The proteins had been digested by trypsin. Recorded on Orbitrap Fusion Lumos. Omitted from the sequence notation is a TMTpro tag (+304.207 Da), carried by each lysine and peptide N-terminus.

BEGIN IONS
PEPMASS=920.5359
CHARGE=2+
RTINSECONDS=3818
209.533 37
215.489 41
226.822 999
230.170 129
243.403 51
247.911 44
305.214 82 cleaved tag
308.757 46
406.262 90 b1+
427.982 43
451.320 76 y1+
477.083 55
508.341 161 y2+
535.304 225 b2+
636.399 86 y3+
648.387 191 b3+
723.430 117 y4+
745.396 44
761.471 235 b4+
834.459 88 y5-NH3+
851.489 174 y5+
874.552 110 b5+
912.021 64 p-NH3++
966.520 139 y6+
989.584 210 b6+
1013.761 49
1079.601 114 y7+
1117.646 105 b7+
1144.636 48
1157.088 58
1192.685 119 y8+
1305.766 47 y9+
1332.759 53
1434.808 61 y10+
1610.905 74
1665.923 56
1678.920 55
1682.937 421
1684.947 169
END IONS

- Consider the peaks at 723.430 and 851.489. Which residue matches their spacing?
  That is a gap of 128.059, so it matches glutamine (Q) (residue mass 128.059).

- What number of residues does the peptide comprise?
  It contains 11 residues.

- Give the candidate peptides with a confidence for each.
  TEILLDQSQGK [near certain]

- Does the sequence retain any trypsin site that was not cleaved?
  Zero.

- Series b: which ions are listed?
  b1, b2, b3, b4, b5, b6 and b7.

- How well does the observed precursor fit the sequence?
  The theoretical m/z is 920.5372, which gives an error of -1.4 ppm.